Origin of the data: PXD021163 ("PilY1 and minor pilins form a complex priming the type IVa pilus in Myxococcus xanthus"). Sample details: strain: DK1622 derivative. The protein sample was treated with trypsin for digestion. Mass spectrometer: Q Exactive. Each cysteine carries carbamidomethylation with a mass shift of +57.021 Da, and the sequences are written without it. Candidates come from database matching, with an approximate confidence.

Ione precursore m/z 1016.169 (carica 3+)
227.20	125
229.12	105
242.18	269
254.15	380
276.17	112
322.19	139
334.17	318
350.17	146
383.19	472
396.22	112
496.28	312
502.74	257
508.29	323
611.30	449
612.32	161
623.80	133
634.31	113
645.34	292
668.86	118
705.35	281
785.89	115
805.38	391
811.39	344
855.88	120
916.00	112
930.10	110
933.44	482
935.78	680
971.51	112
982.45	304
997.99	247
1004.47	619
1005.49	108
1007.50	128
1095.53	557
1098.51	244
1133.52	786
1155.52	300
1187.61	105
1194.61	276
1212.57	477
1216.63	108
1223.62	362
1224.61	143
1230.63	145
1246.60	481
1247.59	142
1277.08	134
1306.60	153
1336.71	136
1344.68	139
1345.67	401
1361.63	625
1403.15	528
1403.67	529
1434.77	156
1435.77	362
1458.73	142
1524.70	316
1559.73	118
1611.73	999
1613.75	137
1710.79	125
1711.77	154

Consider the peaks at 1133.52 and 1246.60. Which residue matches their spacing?
Peak-to-peak difference 113.08; matches leucine or isoleucine (L/I), residue mass 113.08.

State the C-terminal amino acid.
Arginine, symbol R.

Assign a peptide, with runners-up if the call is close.
1. KIPGVELDAEGNIVSYDIEAQCHSVFR (confident, 99%)

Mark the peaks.
int. VE = 229.12 | b2 = 242.18 | int. PGV = 254.15 | y2 = 322.19 | int. SVF = 334.17 | int. VSY = 350.17 | int. PGVE = 383.19 | int. PGVEL = 496.28 | y8++ = 502.74 | y4 = 508.29 | int. PGVELD = 611.30 | b12++ = 612.32 | y10++ = 623.80 | y5 = 645.34 | b13++ = 668.86 | y6 = 805.38 | y14++ = 855.88 | y7 = 933.44 | y25+++ = 935.78 | y8 = 1004.47 | y9 = 1133.52 | y20++ = 1155.52 | b12 = 1223.62 | y10 = 1246.60 | b13 = 1336.71 | y11 = 1361.63 | y25++ = 1403.15 | b14 = 1435.77 | y12 = 1524.70 | y13 = 1611.73 | y14 = 1710.79